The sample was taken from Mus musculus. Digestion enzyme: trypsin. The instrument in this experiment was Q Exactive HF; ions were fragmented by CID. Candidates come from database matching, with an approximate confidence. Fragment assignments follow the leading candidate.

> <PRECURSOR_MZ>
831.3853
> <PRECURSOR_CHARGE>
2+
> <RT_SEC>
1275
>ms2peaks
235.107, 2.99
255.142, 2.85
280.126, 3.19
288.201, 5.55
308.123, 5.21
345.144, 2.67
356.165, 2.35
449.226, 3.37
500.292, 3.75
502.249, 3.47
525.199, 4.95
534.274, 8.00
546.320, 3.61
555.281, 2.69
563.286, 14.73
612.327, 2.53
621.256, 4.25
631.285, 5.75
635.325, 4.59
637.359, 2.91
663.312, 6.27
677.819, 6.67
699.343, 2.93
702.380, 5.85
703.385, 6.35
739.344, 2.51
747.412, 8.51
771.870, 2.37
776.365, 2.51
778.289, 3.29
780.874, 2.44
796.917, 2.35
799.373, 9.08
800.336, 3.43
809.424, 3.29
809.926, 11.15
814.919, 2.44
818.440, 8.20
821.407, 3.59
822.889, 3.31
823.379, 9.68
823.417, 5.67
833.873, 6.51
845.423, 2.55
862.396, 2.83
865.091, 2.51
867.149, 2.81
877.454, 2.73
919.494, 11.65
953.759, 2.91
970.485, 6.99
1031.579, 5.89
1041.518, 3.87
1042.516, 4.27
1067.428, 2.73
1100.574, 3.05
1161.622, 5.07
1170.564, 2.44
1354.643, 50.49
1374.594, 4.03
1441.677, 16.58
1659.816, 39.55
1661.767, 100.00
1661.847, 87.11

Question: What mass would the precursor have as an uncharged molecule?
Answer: (m/z − 1.00728) × 2 = 1660.756 Da.

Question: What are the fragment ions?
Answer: 288.201 y2 +IR, 534.274 y4 +MD, 663.312 y5 +E, 970.485 y8 +GLH, 1041.518 y9 +A, 1170.564 y10 +E, 1354.643 y12 +PS, 677.819 y12²⁺, 1441.677 y13 +S, 308.123 b2 +[+57.0215]-YS, 621.256 b5 +PSE, 862.396 b8 +AGL, 280.126 a2, 1661.767 precursor, 345.144 int(SEAG), 555.281 int(PSEAGL), 1042.516 y9 isotope

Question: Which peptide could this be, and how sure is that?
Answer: [+57.0215]-YSPSEAGLHEMDIR
Reliability: good

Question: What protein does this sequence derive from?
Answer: Filamin-A (Flna, Q8BTM8), residues 1832 to 1845.

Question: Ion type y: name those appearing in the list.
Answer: y2, y4, y5, y8, y9, y10, y12 and y13.

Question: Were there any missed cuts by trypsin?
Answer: Missed sites: 0.